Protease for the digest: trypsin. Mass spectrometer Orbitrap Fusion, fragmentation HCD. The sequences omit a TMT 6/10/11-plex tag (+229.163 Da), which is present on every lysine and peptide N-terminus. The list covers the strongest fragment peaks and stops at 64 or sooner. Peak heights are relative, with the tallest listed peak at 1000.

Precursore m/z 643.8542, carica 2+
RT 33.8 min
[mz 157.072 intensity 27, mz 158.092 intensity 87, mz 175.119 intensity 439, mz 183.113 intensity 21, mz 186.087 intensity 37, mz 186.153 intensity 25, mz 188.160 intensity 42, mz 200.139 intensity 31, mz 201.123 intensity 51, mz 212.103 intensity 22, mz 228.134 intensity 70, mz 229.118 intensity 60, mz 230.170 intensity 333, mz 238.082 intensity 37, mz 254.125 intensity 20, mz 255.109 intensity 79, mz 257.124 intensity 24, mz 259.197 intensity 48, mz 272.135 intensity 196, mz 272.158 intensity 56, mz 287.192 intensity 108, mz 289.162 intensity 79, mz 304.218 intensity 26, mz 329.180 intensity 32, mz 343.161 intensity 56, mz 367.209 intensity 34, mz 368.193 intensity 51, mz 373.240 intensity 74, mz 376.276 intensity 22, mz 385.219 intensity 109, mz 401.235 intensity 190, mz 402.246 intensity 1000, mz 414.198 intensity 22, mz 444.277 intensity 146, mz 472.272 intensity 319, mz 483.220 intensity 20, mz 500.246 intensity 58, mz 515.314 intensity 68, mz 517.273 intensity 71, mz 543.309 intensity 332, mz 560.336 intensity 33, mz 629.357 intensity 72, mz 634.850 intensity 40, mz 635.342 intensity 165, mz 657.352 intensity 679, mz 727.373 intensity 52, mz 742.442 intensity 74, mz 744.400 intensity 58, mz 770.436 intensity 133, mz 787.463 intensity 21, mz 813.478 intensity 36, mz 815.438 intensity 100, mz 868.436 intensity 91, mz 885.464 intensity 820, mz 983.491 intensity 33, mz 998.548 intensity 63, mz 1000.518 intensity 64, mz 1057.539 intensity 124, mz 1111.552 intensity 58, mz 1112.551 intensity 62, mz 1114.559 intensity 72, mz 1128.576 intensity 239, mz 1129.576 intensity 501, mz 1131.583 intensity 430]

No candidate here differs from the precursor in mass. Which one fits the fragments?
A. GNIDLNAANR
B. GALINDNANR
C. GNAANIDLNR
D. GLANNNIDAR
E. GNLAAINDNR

Select C (GNAANIDLNR). Matched b and y ions: 8 for A, 6 for B, 15 for C, 3 for D and 6 for E.

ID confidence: secure
Assigned peaks:
ion	m/z
y1	175.119
y2	289.162
y3	402.246
y4	517.273
y6	744.400
y7	815.438
y9	1000.518
b1	287.192
b2	401.235
b3	472.272
b4	543.309
b5	657.352
b6	770.436
b7	885.464
b8	998.548
y1-NH3	158.092
y2-NH3	272.135
y3-NH3	385.219
y4-NH3	500.246
y6-NH3	727.373
y9-NH3	983.491
b7-NH3	868.436
a1	259.197
a2	373.240
a3	444.277
a4	515.314
a5	629.357
a6	742.442
precursor-H2O++	634.850
precursor-NH3++	635.342
int. NA	186.087
int. NI-CO	200.139
int. ID-CO	201.123
int. NI	228.134
int. ID	229.118
int. NAA	257.124
int. NID	343.161
int. ANID	414.198
tag ion	230.170